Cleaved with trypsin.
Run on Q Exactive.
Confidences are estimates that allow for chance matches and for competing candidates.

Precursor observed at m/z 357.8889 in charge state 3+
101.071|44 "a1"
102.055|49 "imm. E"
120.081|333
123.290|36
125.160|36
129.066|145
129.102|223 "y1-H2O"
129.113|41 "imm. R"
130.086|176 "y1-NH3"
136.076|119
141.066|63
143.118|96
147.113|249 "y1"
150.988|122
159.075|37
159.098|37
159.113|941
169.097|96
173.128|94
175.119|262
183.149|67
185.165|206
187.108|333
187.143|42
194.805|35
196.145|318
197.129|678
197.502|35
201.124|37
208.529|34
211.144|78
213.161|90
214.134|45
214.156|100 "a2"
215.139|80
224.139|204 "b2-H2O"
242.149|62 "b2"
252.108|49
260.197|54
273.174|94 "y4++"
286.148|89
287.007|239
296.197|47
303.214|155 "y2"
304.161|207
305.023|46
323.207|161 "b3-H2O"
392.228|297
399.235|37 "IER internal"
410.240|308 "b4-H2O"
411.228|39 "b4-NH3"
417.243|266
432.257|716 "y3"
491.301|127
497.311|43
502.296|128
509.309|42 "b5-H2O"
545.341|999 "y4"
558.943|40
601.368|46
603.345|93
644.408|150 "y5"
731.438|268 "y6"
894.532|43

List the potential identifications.
QLVSVIERK, probability 0.99

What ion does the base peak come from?
Ion y4 is the peak at m/z 545.341: the last 4 residues (IERK), charge 1+.

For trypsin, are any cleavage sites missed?
Missed cleavages: 1; C-terminal to R8.

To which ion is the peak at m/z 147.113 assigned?
The peak at m/z 147.113 comes from y1, that is, the last residue (K), charge 1+.